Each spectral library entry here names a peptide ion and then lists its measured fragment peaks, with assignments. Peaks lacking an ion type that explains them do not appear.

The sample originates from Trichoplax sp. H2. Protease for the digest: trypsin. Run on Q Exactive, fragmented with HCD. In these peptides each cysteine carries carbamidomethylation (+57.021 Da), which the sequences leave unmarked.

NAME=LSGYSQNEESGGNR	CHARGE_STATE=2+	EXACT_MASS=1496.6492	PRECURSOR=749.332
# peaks
136.075 580 <immonium Y>
173.128 372 <a2>
175.119 104 <y1>
193.096 486 <int. GY-28>
201.123 407 <b2>
216.098 156 <int. SQ>
221.093 111 <int. GY>
240.134 409 <b3-18>
258.145 169 <b3>
308.124 152 <int. SGY>
346.180 131 <y3>
403.203 321 <y4>
490.236 697 <y5>
619.276 370 <y6>
862.355 520 <y8>
990.423 273 <y9>
1077.452 999 <y10>
1297.522 181 <y12>
$$$$
Confidence: firm

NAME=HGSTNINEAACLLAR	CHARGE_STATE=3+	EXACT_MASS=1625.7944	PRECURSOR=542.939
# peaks
133.042 118 <immonium C(cam)>
175.118 847 <y1>
246.156 242 <y2>
359.240 186 <y3>
427.190 251 <b8^2+>
472.323 291 <y4>
497.211 928 <b5>
610.293 329 <b6>
632.350 842 <y5>
703.389 999 <y6>
774.430 590 <y7>
$$$$
Confidence: firm

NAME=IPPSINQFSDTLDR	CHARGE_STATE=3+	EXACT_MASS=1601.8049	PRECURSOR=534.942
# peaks
120.081 999 <immonium F>
158.091 25 <y1-17>
167.082 19 <int. PS-18>
173.128 32 <int. SI-28>
175.119 317 <y1>
183.149 184 <a2>
185.092 81 <int. PS>
201.124 81 <int. SI>
211.144 153 <b2>
235.108 22 <int. FS>
243.109 30 <int. NQ>
273.120 23 <y2-17>
282.144 18 <int. PPS>
290.146 70 <y2>
344.664 18 <y6-18^2+>
377.219 72 <b4-18>
395.229 163 <b4>
403.230 148 <y3>
412.216 22 <int. PSIN>
490.302 28 <b5-18>
504.277 290 <y4>
508.313 102 <b5>
509.268 32 <int. PPSIN>
601.297 37 <y5-18>
619.303 224 <y5>
622.353 96 <b6>
637.330 69 <int. PPSINQ>
688.326 108 <y6-18>
706.337 487 <y6>
750.413 183 <b7>
853.403 160 <y7>
964.432 17 <y8-17>
$$$$
Confidence: firm